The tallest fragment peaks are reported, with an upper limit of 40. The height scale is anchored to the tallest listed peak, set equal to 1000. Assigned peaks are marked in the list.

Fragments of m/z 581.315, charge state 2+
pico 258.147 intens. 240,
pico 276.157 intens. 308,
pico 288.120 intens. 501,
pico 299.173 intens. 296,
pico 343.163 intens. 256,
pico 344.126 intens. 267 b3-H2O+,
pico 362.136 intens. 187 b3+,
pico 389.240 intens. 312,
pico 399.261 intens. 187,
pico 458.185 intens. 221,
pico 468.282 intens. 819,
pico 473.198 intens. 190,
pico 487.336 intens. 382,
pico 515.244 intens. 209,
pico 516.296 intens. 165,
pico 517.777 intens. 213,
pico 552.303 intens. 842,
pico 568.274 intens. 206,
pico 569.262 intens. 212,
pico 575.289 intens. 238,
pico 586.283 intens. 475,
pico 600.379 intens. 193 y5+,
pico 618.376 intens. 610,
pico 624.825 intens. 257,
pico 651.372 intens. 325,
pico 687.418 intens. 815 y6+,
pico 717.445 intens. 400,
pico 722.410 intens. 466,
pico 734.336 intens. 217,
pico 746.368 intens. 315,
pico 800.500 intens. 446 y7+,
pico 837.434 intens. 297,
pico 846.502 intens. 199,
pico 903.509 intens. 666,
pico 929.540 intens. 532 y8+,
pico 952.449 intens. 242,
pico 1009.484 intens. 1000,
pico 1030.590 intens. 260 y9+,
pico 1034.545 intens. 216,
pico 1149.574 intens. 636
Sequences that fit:
  MTEISQILAR	good, 90%
Modified residues: none | Calculated mass: 1160.6223 Da | Bond coverage: 5 of 9 | Protein match: Enolase (eno, Q1D401) | Residues: 1-10 | Neutral mass: 1160.615 Da
Looks chimeric with: SEALNAFGNDAVYIEK (3+, m/z 580.95): 276.157 y2+, 288.120 b3+, 389.240 y3+, 515.244 b5+, 552.303 y4+, 586.283 b6+, 651.372 y5+, 722.410 y6+, 837.434 y7+

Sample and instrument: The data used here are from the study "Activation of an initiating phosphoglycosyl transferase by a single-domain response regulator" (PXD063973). Organism of origin: Myxococcus xanthus DK 1622. Sample details: strain: DK1622 background; material: cells. Cleaved with trypsin. The measurements used Orbitrap Exploris 480 as the mass spectrometer and HCD for fragmentation.